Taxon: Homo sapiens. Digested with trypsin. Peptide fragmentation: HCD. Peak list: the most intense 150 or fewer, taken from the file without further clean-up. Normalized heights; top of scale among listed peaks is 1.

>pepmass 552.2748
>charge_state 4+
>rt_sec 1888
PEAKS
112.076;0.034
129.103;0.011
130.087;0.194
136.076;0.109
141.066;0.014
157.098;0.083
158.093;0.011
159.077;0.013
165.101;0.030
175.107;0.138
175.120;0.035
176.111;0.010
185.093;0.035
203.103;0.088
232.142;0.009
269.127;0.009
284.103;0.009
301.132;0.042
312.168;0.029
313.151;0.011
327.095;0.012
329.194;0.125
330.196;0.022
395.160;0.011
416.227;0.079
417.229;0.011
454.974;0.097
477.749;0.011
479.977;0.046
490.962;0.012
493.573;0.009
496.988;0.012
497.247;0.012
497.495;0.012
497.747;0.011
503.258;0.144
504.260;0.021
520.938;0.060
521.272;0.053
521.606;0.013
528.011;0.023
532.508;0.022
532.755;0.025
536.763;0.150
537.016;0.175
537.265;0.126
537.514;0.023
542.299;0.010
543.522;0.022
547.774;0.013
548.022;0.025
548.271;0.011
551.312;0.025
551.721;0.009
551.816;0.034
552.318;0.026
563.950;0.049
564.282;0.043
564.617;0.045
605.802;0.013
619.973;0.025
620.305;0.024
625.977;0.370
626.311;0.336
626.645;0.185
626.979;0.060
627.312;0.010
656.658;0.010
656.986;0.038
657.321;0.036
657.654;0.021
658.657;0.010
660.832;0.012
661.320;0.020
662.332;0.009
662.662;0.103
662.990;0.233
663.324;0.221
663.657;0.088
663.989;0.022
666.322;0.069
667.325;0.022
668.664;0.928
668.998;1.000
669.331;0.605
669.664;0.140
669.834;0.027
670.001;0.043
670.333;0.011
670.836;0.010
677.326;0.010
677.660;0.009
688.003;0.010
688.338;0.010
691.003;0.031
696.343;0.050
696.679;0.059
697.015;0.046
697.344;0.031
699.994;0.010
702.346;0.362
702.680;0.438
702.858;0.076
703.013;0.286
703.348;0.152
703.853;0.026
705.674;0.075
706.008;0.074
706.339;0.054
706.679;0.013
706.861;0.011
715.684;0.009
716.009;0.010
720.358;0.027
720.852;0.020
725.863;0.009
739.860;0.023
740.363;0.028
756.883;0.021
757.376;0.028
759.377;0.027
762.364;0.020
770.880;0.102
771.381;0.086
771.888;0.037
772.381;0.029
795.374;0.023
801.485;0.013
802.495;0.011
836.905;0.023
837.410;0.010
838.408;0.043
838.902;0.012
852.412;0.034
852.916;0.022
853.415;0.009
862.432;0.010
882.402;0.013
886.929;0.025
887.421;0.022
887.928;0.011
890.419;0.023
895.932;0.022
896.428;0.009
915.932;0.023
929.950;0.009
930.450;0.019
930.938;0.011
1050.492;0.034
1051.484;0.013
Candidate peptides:
1. TTQWERPTRPASEYSSPGR (almost certain)
Elemental formula: C94H144N30O32
Backbone bonds with an ion: 15 of 18
Species: Homo sapiens
Stretches of unproven order: P7-R9, P10-A11
Matched peaks: y1 = 175.120 | y2 = 232.142 | y3 = 329.194 | y3++ = 165.101 | y4 = 416.227 | y5 = 503.258 | y6 = 666.322 | y7 = 795.374 | y8 = 882.402 | y10 = 1050.492 | y13++ = 702.858 | y14+++ = 520.938 | y15+++ = 563.950 | y16+++ = 625.977 | y17+++ = 668.664 | y18+++ = 702.346 | b2 = 203.103 | b13++ = 770.880 | b14++ = 852.412 | b15++ = 895.932 | y1-NH3 = 158.093 | y3-NH3 = 312.168 | y15-NH3++ = 836.905 | y16-NH3++ = 929.950 | b2-H2O = 185.093 | b3-H2O = 313.151 | b13-NH3++ = 762.364 | b15-H2O++ = 886.929 | b16-H2O++ = 930.450 | b16-NH3++ = 930.938 | a2 = 175.107 | prec-H2O++++ = 547.774 | prec-NH3++++ = 548.022 | int(AS-H2O) = 141.066 | int(AS) = 159.077 | imm Y = 136.076 | a2 isotope = 176.111 | y3 isotope = 330.196 | y4 isotope = 417.229 | y5 isotope = 504.260 | y14+++ isotope = 521.272 | y14+++ 2nd isotope = 521.606 | prec-NH3++++ isotope = 548.271 | y15+++ isotope = 564.282 | y15+++ 2nd isotope = 564.617 | y16+++ isotope = 626.311 | y16+++ 2nd isotope = 626.645 | y16+++ 3rd isotope = 626.979 | y6 isotope = 667.325 | y17+++ isotope = 668.998 | y17+++ 2nd isotope = 669.331 | y17+++ 3rd isotope = 669.664 | y18+++ isotope = 702.680 | y18+++ 2nd isotope = 703.013 | y18+++ 3rd isotope = 703.348 | b13++ isotope = 771.381 | b13++ 2nd isotope = 771.888 | y15-NH3++ isotope = 837.410 | b14++ isotope = 852.916 | b14++ 2nd isotope = 853.415 | b15++ isotope = 896.428